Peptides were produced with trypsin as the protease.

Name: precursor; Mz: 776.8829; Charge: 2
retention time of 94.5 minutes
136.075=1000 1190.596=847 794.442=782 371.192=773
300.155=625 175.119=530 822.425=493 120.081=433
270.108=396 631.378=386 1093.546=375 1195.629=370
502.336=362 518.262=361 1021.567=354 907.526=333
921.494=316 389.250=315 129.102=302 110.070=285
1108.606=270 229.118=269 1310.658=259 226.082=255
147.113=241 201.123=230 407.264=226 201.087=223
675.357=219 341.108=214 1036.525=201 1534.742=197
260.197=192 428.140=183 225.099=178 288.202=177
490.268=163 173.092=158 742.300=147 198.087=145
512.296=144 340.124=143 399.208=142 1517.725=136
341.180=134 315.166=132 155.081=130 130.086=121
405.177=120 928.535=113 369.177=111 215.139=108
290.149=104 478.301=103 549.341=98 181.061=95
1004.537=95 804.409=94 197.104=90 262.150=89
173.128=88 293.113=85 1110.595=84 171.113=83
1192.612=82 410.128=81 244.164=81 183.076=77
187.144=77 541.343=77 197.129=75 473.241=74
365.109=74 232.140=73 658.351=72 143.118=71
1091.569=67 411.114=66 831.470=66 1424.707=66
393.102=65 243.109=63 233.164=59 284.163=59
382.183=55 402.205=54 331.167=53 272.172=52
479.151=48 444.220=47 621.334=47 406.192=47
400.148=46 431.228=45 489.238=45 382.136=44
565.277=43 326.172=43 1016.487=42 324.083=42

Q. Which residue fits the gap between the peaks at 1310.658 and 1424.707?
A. Gap 114.049: asparagine (N), residue mass 114.043.

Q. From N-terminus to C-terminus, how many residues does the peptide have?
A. Number of residues: 13.

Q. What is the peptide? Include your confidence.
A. QNDSSNLYEITIR (confidence 99%)

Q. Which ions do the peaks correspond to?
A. y1 = 175.119; y2 = 288.202; y3 = 389.250; y4 = 502.336; y5 = 631.378; y6 = 794.442; y7 = 907.526; y8 = 1021.567; y9 = 1108.606; y10 = 1195.629; y11 = 1310.658; y12 = 1424.707; b2 = 243.109; y8-17 = 1004.537; y9-17 = 1091.569; b2-18 = 225.099; b2-17 = 226.082; b3-18 = 340.124; b3-17 = 341.108; b4-17 = 428.140; b7-17 = 742.300; SNL internal = 315.166; imm(Y) = 136.075

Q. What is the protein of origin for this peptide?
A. Tegumental antigen (SmTAL10, G4VRC7), residues 115 to 127.

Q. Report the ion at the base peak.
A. That peak, m/z 136.075, is imm(Y): the immonium ion of tyrosine.